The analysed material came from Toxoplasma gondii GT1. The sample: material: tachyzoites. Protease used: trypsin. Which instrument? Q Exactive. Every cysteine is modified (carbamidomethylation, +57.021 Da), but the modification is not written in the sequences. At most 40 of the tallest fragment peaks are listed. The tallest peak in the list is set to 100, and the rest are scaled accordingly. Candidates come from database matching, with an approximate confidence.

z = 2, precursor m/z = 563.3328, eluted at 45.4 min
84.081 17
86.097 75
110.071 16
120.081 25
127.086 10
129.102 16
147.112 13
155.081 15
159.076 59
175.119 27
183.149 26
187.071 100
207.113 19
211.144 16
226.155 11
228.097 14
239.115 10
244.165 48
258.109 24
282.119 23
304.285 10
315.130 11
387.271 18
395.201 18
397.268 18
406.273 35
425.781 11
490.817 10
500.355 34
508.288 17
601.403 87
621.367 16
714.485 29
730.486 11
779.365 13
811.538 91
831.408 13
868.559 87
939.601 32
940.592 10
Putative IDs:
  DAAGPLTLVLR 99%
Formula: C50H88N14O15 | Calculated mass: 1124.6554 Da | Precursor mass error: -3.8 ppm | Cleavages seen: 8 of 10 | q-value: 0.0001 | Protein: Uncharacterized protein (TGGT1_265180, S7UI07) | Measured neutral mass: 1124.651 Da | Residues the ladder does not order: D1-A2, V9-L10
Marked peaks:
mz,ion
86.10,imm(L/I)
127.09,int(GP-CO)
155.08,int(GP)
159.08,a2
175.12,y1
183.15,int(PL-CO)
187.07,b2
211.14,int(PL)
258.11,b3
315.13,b4
387.27,y3
397.27,y7-H2O^2
406.27,y7^2
425.78,y8-H2O^2
500.36,y4
601.40,y5
714.49,y6
811.54,y7
868.56,y8
939.60,y9